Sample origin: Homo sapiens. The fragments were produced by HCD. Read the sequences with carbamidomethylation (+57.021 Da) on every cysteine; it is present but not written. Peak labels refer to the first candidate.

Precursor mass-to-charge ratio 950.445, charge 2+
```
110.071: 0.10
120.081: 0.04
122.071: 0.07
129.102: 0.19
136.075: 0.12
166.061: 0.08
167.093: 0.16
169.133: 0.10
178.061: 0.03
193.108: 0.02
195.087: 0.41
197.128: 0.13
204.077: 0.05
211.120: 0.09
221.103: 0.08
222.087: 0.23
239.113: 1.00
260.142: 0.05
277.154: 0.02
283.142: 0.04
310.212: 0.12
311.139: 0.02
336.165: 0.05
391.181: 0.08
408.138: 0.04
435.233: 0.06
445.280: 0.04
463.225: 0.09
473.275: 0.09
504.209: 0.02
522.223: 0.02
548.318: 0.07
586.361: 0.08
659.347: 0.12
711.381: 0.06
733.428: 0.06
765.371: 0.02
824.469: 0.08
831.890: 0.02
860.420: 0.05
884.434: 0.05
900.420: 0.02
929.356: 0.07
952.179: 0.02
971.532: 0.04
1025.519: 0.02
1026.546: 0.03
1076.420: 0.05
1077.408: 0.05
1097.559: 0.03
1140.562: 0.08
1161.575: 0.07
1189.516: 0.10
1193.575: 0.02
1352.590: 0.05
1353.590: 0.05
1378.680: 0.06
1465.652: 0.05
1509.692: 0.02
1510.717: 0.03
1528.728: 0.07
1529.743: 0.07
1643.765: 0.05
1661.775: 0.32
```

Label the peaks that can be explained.
391.181 (y3), 522.223 (y4), 929.356 (y7), 1076.420 (y8), 1189.516 (y9), 1465.652 (y11), 1661.775 (y13), 239.113 (b2), 336.165 (b3), 435.233 (b4), 548.318 (b5), 711.381 (b6), 824.469 (b7), 971.532 (b8), 1378.680 (b11), 1509.692 (b12), 504.209 (y4-H2O), 1643.765 (y13-H2O), 221.103 (b2-H2O), 211.120 (a2), 169.133 (internal PV-CO), 197.128 (internal PV), 260.142 (internal MK), 277.154 (internal LY), 283.142 (internal FY-CO), 310.212 (internal PVL), 311.139 (internal FY), 408.138 (internal YED), 473.275 (internal PVLY), 586.361 (internal PVLYL), 733.428 (internal PVLYLF), 110.071 (immonium H), 120.081 (immonium F), 136.075 (immonium Y)

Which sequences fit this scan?
THPVLYLFYEDMKEN[Deamidated]
Conf.: 0.99

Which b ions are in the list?
b2, b3, b4, b5, b6, b7, b8, b11 and b12.